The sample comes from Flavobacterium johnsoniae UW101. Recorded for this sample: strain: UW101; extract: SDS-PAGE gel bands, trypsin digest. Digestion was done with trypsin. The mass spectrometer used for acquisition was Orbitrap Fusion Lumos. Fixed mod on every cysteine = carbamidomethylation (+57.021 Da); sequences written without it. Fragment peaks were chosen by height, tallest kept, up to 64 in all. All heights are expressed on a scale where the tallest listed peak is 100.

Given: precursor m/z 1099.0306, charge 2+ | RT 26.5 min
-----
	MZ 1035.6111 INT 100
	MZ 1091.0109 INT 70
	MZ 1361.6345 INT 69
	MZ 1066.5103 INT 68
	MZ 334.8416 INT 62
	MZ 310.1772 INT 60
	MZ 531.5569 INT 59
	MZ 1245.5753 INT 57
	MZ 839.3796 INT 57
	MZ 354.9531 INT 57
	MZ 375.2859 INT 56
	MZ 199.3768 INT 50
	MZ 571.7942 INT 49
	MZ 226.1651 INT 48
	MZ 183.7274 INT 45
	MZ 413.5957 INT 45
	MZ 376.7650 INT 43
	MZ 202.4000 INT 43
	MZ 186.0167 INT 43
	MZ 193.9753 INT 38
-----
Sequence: IGATINHETGHNLGLDDEYK
Estimated probability: 90%
Modified residues: none
Molecular formula: C94H145N27O34
Theoretical neutral mass: 2196.0447 Da
Explained intensity: 23%
Organism: Flavobacterium johnsoniae
Precursor neutral mass: 2196.047 Da
Order taken from the database: I1-E8, T9-H11, N12-L13, G14-E18, Y19-K20
Ions assigned:
ion	m/z
y12	1361.6345
y9	1066.5103
y2	310.1772
y7	839.3796